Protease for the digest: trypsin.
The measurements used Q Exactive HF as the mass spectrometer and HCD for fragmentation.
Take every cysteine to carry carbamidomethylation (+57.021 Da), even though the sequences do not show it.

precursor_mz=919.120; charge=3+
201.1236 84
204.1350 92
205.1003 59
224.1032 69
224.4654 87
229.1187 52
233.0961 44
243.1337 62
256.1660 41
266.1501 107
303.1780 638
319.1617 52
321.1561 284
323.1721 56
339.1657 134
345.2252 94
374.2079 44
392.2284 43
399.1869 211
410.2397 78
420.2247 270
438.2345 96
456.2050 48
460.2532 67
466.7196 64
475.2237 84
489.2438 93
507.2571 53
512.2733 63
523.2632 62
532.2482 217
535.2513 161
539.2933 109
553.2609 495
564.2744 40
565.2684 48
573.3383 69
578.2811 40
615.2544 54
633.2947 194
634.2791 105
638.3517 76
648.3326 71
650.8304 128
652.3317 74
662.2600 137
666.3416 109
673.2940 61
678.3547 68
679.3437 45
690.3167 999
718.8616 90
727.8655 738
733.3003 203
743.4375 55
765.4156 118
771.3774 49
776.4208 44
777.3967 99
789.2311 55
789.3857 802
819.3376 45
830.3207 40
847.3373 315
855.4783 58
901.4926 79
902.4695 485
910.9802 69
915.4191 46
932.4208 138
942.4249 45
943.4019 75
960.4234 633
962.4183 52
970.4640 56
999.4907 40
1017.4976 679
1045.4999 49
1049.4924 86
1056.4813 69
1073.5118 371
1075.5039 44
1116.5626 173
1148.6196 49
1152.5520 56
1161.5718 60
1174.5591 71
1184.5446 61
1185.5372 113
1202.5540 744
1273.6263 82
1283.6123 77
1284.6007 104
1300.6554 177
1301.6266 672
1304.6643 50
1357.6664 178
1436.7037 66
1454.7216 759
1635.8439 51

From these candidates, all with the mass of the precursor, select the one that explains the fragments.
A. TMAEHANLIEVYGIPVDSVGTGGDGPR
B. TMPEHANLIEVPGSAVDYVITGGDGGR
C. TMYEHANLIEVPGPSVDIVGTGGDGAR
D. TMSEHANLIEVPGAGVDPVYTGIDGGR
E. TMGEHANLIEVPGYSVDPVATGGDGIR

Answer: C

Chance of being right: 0.99
Fragment annotation:
  690.3167 y8
  789.3857 y9
  1454.7216 y16
  1202.5540 b10
  727.8655 y16++
  1017.4976 y11
  1301.6266 b11
  303.1780 y3
  960.4234 b8
  553.2609 int. PGPSVD
  902.4695 y10
  1073.5118 b9
  847.3373 b7
  532.2482 y6
  399.1869 int. PSVD
  733.3003 b6
  633.2947 y7
  1357.6664 y15
  1300.6554 y14
  1116.5626 y12
  662.2600 b5
  339.1657 int. PGPS
  650.8304 y14++
  1185.5372 b10-NH3
  1284.6007 b11-NH3
  777.3967 y17++
  438.2345 int. PGPSV
  718.8616 y16-H2O++
  475.2237 y5
  201.1236 int. EV-CO
  1273.6263 a11
  1283.6123 b11-H2O
  943.4019 b8-NH3
  1174.5591 a10
  1056.4813 b9-NH3
  1436.7037 y16-H2O
  512.2733 int. PSVDI
  243.1337 int. IE
  673.2940 y8-NH3
  1184.5446 b10-H2O
  205.1003 a2
  229.1187 int. EV
  771.3774 y9-H2O
  679.3437 y15++
  942.4249 b8-H2O
  233.0961 b2
  999.4907 y11-H2O
  830.3207 b7-NH3